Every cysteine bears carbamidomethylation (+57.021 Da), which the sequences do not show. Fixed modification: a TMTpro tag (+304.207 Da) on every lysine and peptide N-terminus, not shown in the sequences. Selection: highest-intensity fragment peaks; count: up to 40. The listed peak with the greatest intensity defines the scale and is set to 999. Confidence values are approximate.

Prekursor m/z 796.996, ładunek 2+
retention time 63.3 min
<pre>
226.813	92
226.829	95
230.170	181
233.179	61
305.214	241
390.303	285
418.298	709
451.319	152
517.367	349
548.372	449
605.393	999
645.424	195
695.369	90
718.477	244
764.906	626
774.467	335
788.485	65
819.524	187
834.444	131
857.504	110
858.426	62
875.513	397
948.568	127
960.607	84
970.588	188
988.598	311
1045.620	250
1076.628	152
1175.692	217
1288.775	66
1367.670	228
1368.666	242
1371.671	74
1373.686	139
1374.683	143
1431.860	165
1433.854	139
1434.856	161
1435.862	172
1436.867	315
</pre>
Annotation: y3 (605.393), b1 (418.298), y2 (548.372), b5 (875.513), b2 (517.367), b4 (774.467), b6 (988.598), a1 (390.303), b7 (1045.620), y4 (718.477), cleaved tag (305.214), y8 (1175.692), b3 (645.424), b6-18 (970.588), y5 (819.524), y1 (451.319), y7 (1076.628), y6 (948.568), b5-18 (857.504), a6 (960.607), parent-17(2+) (788.485)
Best candidate: IVQETIGPK
P(correct): 99%
Monoisotopic mass: 1591.9794 Da; Matched intensity: 66%; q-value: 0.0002; Source protein: Uncharacterized protein (Bd3355, Q6MI24); Protein's organism: Bdellovibrio bacteriovorus; Precursor neutral mass: 1591.977 Da

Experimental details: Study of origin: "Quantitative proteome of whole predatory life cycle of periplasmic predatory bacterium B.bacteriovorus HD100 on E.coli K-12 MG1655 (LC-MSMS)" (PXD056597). The origin of the sample is Bdellovibrio bacteriovorus HD100. Sample conditions: strain: HD100 and K-12 MG1655; material: cell pellet; genotype: wild type; medium: Ca/HEPES buffer. Proteolysis: trypsin. Note that the instrument was Orbitrap Fusion Lumos.